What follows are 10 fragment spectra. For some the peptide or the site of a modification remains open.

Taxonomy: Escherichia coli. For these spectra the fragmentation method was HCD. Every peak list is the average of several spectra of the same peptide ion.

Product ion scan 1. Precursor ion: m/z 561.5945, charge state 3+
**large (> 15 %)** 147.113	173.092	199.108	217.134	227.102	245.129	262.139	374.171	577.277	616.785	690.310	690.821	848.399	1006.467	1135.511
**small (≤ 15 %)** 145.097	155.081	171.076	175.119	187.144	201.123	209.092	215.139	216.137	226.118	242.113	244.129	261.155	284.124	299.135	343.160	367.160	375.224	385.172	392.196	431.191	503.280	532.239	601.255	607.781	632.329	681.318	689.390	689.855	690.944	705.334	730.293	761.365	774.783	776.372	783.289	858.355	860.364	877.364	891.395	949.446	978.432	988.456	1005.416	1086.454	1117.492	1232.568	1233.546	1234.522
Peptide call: M(+15.99)RFPEGTSEEQIDK 99%
Interpreted peaks: {"y11(2+)": 616.785, "y9": 1006.467, "y10": 1135.511, "int(FP-CO)": 217.134, "y2": 262.139, "int(FP)": 245.129, "int(PE)": 227.102, "y1": 147.113, "int(FPE)": 374.171, "y7": 848.399, "int(PE-CO)": 199.108, "y11-H2O(2+)": 607.781, "y3": 375.224, "y8": 949.446, "y5": 632.329, "y10-H2O": 1117.492, "y11": 1232.568, "y12-H2O(2+)": 681.318, "y2-H2O": 244.129, "int(PEG)": 284.124, "y4": 503.280, "y6": 761.365, "int(PEGT)": 385.172, "int(FPEG)": 431.191, "int(PE-H2O)": 209.092, "y9-H2O": 988.456, "int(PEGTSE)": 601.255}

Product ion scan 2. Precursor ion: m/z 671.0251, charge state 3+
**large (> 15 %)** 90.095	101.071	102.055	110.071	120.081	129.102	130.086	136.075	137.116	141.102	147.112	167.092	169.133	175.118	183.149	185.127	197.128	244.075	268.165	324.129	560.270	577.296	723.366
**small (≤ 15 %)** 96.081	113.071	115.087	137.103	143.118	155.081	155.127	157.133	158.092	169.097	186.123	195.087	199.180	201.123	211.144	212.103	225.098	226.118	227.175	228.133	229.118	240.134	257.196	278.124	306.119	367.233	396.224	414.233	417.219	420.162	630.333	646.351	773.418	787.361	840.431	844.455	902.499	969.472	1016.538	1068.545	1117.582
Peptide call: K(+57.02)VEYPVAVVEGHNNATVK 80%; or (+57.02)-KVEYPVAVVEGHNNATVK 10%; or KVE(+57.02)YPVAVVEGHNNATVK 5%
Species: Escherichia coli
Interpreted peaks (top candidate): {"immonium H": 110.071, "y1-H2O": 129.102, "immonium Y": 136.075, "b2-NH3": 268.165, "y1": 147.112, "y1-NH3": 130.086, "b4": 577.296, "b4-NH3": 560.270, "int(EGH)": 324.129, "immonium E": 102.055, "b7": 844.455, "b6": 773.418, "y6": 646.351, "b3": 414.233, "y8": 840.431, "y9": 969.472, "int(EGH-H2O)": 306.119, "y10": 1068.545, "y4-NH3(2+)": 201.123, "a2": 257.196, "b3-H2O": 396.224, "int(PVAV)": 367.233}

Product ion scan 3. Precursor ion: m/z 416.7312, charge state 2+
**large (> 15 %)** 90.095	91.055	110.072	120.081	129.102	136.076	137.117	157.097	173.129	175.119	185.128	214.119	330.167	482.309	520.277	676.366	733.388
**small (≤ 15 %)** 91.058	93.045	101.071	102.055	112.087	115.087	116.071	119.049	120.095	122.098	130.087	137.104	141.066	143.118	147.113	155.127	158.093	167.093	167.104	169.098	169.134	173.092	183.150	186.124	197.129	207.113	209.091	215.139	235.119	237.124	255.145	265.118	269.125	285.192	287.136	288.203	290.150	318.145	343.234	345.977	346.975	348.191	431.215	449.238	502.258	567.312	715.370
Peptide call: VGGVATYR(+10.01) 99%
Species: Escherichia coli
Interpreted peaks: {"immonium Y": 136.076, "a2": 129.102, "y7": 733.388, "y1": 185.128, "b2": 157.097, "y4": 520.277, "b3": 214.119, "y6": 676.366, "int(TY-CO)": 237.124, "y3": 449.238, "a3": 186.124, "y2": 348.191, "int(TY)": 265.118, "y4-H2O": 502.258, "int(AT)": 173.092, "y7-H2O": 715.370}

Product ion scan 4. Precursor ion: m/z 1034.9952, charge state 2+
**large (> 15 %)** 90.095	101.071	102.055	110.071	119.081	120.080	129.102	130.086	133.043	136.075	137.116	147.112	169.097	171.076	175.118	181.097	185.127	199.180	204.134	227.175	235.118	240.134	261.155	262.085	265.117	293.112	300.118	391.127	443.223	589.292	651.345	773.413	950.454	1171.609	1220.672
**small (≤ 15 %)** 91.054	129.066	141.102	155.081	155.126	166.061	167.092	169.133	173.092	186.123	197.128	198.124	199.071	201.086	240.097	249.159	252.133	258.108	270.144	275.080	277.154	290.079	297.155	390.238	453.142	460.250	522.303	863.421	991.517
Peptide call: LLYE(+57.02)CNPM(+57.02)AFLAEQAGGK 99%
Species: Escherichia coli
Interpreted peaks: {"immonium Y": 136.075, "a2": 199.180, "y1-H2O": 129.102, "b2": 227.175, "y3": 261.155, "y8": 773.413, "y2": 204.134, "y1": 147.112, "y5-NH3": 443.223, "immonium Q": 101.071, "immonium E": 102.055, "y6": 589.292, "y1-NH3": 130.086, "immonium F": 120.080, "y5": 460.250, "y2-H2O": 186.123, "y10": 991.517, "int(YE(+57.02)C)": 453.142, "b3": 390.238}

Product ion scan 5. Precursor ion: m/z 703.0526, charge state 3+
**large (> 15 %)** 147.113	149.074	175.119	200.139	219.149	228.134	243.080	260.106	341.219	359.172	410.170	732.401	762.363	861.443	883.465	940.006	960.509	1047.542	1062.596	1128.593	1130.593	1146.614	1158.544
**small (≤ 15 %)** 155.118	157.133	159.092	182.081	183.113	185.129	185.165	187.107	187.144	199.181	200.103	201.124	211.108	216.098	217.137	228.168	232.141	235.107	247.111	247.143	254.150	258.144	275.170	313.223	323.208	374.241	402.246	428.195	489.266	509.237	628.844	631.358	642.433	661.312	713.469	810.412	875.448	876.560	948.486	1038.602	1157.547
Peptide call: SKI(+14.02)FDFVKPGVITGDDVQK 90%
Species: Escherichia coli
Interpreted peaks: {"y11": 1128.593, "y1": 147.113, "y7": 762.363, "y8": 875.448, "y2-NH3": 258.144, "y12(2+)": 628.844, "y4": 489.266, "y3": 374.241, "y2": 275.170, "y6": 661.312}

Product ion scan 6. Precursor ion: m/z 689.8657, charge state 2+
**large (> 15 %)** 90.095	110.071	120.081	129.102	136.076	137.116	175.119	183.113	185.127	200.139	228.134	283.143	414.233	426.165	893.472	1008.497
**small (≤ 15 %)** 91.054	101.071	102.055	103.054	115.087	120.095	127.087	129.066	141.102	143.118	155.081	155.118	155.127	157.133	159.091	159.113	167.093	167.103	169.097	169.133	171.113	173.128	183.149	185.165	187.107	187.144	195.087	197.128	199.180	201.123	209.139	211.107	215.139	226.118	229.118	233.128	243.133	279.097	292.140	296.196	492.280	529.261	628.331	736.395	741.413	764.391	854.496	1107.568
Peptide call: FYDVLLVDTAGR(+10.01) 99%
Species: Escherichia coli
Interpreted peaks: {"immonium F": 120.081, "immonium Y": 136.076, "y1": 185.127, "y4": 414.233, "a2": 283.143, "b3": 426.165, "y7": 741.413, "y8": 854.496, "y6": 628.331, "y5": 529.261}

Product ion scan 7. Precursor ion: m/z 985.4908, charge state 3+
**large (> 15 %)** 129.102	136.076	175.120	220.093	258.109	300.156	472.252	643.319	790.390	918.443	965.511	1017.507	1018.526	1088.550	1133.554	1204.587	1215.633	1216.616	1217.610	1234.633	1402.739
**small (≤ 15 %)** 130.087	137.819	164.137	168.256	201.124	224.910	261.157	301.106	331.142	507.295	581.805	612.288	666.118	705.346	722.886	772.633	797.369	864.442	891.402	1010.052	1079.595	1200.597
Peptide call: KGIYDQFVNRLGEAM(+15.99)QAVQFGNPAER 90%
Species: Escherichia coli
Interpreted peaks: {"y11 13C": 1217.610, "y8": 918.443, "y6": 643.319, "y10": 1088.550, "y7": 790.390, "y4": 472.252, "y9 13C": 1018.526, "y11": 1216.616, "y1": 175.120, "immonium Y": 136.076, "y9": 1017.507, "int(GEA)": 258.109, "int(LGE)": 300.156, "b10-NH3": 1204.587, "b6": 705.346}

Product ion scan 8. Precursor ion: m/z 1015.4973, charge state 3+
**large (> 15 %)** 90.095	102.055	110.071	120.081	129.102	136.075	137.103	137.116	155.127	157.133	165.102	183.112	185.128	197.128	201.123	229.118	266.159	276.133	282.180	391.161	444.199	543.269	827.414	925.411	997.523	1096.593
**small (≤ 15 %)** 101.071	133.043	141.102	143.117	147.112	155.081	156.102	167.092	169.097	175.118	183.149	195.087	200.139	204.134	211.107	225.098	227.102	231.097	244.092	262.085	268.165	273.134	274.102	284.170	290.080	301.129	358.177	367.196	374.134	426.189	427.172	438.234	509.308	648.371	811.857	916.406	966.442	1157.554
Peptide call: EVFQDLNHHGVYHSGEVVGLGNLVC(+57.02)EK(+8.01) 90%
Species: Escherichia coli
Interpreted peaks: {"immonium F": 120.081, "immonium H": 110.071, "a2": 201.123, "y3": 444.199, "y1-H2O": 137.116, "b2": 229.118, "immonium Y": 136.075, "y4": 543.269, "int(FQD)": 391.161, "y9": 997.523, "y1": 155.127, "int(FQ)": 276.133, "y7": 827.414, "a1": 102.055, "y2-H2O": 266.159, "y10": 1096.593, "b16(2+)": 925.411, "immonium Q": 101.071, "int(QD)": 244.092, "int(C(+57.02)E)": 290.080, "int(HG-CO)": 167.092, "int(YH)": 301.129, "y2": 284.170, "b2-H2O": 211.107, "int(C(+57.02)E-CO)": 262.085, "b16-H2O(2+)": 916.406, "int(HS)": 225.098, "int(YH-CO)": 273.134, "int(SGE)": 274.102, "b3-H2O": 358.177, "y3-H2O": 426.189, "immonium C(cam)": 133.043, "y3-NH3": 427.172, "int(HG)": 195.087}

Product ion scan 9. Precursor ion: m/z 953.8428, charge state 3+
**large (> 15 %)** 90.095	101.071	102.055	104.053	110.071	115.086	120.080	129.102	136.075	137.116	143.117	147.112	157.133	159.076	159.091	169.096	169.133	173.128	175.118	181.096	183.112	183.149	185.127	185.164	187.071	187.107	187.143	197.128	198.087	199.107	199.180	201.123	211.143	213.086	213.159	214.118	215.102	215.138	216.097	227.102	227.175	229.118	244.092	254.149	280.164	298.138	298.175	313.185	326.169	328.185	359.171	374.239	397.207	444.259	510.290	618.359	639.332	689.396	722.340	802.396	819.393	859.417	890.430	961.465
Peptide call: VGEALEYGIVGINT(+42.01)GIISNEVAPFGGIK 60%
Interpreted peaks: {"int(EVAP)": 397.207, "immonium F": 120.080, "y6": 618.359, "b8": 819.393, "immonium Y": 136.075, "a2": 129.102, "y7": 689.396, "y1": 147.112, "immonium E": 102.055, "int(PFGG)": 359.171, "y4": 374.239}

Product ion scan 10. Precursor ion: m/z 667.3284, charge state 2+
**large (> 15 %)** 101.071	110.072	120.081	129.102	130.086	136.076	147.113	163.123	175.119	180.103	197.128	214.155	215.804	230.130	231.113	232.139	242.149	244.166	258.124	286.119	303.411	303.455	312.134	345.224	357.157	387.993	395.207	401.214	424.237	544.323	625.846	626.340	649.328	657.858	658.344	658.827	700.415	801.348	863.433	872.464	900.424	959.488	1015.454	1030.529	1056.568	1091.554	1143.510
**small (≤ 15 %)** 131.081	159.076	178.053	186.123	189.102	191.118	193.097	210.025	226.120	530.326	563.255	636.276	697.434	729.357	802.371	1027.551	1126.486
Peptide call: (+42.01)-FNASGDGVAQLGR 99%
Interpreted peaks: {"y11": 1030.529, "b2-H2O": 286.119, "y10": 959.488, "y1": 175.119, "y5": 544.323, "y9": 872.464, "y7": 700.415, "y2": 232.139, "immonium F": 120.081, "immonium Q": 101.071, "y3": 345.224, "b3-H2O": 357.157, "precursor-NH3(2+)": 658.827}